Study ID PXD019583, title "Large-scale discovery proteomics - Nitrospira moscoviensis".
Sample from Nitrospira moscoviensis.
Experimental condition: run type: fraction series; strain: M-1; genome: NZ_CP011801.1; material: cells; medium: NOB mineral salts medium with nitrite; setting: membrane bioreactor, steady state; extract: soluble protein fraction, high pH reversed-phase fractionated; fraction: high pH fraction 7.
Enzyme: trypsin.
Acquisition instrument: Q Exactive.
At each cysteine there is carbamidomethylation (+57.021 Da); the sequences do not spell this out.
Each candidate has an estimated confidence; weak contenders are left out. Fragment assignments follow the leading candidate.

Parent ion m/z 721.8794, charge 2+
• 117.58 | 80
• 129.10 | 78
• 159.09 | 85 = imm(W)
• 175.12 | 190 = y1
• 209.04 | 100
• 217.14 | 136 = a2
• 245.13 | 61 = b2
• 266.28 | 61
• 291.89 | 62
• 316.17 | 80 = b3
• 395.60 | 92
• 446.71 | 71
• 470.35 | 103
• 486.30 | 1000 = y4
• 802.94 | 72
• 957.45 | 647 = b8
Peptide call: MLAWSRPDPLTR
Assignment confidence: high, 90%
Other possibilities: nothing close
PTMs: none
Monoisotopic mass: 1441.7500 Da
Share of listed intensity explained: 75%
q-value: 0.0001
Organism: Nitrospira moscoviensis
Order taken from the database: M1-L2, W4-D8, P9-T11